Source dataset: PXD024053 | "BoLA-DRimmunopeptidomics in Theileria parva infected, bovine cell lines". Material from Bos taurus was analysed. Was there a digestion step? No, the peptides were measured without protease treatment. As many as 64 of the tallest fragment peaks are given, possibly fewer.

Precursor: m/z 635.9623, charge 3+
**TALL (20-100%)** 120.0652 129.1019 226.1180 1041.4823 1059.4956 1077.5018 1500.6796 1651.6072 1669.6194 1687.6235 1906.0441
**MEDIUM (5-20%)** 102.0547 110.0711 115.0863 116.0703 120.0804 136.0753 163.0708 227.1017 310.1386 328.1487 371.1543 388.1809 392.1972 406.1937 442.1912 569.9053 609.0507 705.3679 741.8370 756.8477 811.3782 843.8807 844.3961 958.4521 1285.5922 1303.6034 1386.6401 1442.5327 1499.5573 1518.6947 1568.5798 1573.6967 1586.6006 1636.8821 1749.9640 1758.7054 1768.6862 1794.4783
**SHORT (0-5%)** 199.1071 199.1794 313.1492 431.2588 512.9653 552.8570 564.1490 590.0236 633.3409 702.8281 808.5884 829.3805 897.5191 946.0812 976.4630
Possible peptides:
  EPHQHSIFTPETNPQSG: 99%
Modifications: none | Elemental formula: C82H120N24O29 | Precursor mass error: -0.1 ppm | Bond coverage: 7 of 16 | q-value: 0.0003 | Protein match: Plasminogen (PLG, P06868) | Observed mass: 1904.865 Da
Marked peaks:
| m/z | ion |
|---|---|
| 163.0708 | y2 |
| 388.1809 | y4 |
| 227.1017 | b2 |
| 976.4630 | b8 |
| 1077.5018 | b9 |
| 1303.6034 | b11 |
| 702.8281 | b12^2+ |
| 1518.6947 | b13 |
| 371.1543 | y4-NH3 |
| 811.3782 | b7-H2O |
| 406.1937 | b7-H2O^2+ |
| 958.4521 | b8-H2O |
| 1059.4956 | b9-H2O |
| 1285.5922 | b11-H2O |
| 1386.6401 | b12-H2O |
| 1500.6796 | b13-H2O |
| 102.0547 | a1 |
| 199.1071 | a2 |
| 310.1386 | int(TPE-H2O) |
| 313.1492 | int(TNP) |
| 328.1487 | int(TPE) |
| 442.1912 | int(PETN) |
| 110.0711 | imm(H) |
| 120.0804 | imm(F) |